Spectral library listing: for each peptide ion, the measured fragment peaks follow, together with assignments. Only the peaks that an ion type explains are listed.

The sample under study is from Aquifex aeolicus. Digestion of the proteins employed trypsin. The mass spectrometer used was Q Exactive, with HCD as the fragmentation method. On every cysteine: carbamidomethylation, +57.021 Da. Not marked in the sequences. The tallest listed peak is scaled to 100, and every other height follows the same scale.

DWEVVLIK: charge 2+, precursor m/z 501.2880
BEGIN PEAKS
159.092 | 11 "W immonium";
171.150 | 2 "VV-CO internal";
185.164 | 4 "VL-CO internal";
199.145 | 6 "VV internal";
199.180 | 4 "LI-CO internal";
201.123 | 5 "EV-CO internal";
213.160 | 5 "VL internal";
227.176 | 2 "LI internal";
229.118 | 11 "EV internal";
242.186 | 3 "y2-H2O";
260.197 | 22 "y2";
274.118 | 100 "a2";
284.103 | 23 "b2-H2O";
302.113 | 26 "b2";
310.177 | 5 "EVV-H2O internal";
312.228 | 10 "VVL internal";
328.186 | 29 "EVV internal";
373.281 | 19 "y3";
425.312 | 2 "VVLI internal";
431.156 | 10 "b3";
435.262 | 6 "y7-NH3^2";
441.271 | 23 "EVVL internal";
472.349 | 16 "y4";
530.227 | 4 "b4";
571.418 | 28 "y5";
682.449 | 11 "y6-H2O";
700.460 | 72 "y6"
END PEAKS
P(correct): 99%